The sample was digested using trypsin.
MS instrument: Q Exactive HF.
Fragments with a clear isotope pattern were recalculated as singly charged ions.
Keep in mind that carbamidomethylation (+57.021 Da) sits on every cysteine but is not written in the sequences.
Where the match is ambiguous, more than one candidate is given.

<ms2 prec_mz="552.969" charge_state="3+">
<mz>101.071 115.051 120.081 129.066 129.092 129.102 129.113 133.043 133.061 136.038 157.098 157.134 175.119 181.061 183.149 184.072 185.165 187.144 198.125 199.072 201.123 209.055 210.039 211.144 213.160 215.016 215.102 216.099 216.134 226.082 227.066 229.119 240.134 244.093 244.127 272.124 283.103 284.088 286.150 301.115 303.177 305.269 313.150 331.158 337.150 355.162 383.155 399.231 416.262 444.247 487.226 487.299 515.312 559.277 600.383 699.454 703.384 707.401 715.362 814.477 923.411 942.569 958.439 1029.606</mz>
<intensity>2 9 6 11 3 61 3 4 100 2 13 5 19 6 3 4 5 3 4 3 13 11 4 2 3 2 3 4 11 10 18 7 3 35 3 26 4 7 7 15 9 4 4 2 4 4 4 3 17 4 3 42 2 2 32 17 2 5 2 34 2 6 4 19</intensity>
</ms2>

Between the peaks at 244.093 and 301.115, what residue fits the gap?
The spacing of 57.022 matches glycine (G), whose residue mass is 57.021.

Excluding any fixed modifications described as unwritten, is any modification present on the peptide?
No, none to report.

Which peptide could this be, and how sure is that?
DQGVDLSKDVLALQR (confident)

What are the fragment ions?
immonium Q (101.071), internal GV-CO (129.102), immonium R (129.113), internal GV (157.098), y1 (175.119), internal VL-CO (185.165), internal SK-H2O (198.125), internal LS (201.123), internal VL (213.160), internal VD (215.102), a2 (216.099), internal SK (216.134), b2-H2O (226.082), b2-NH3 (227.066), internal DL (229.119), b2 (244.093), internal KD (244.127), internal GVD (272.124), b3-H2O (283.103), b3-NH3 (284.088), y2-NH3 (286.150), b3 (301.115), y2 (303.177), b4-NH3 (383.155), y3-NH3 (399.231), y3 (416.262), internal DLSK (444.247), y4 (487.299), y9++ (515.312), y5 (600.383), y6 (699.454), y13++ (707.401), y7 (814.477), y8 (942.569), b9 (958.439), y9 (1029.606)

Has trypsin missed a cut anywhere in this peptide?
1 skipped, after K8.

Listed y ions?
y1, y2, y3, y4, y5, y6, y7, y8, y9 and y13.

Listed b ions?
b2, b3 and b9.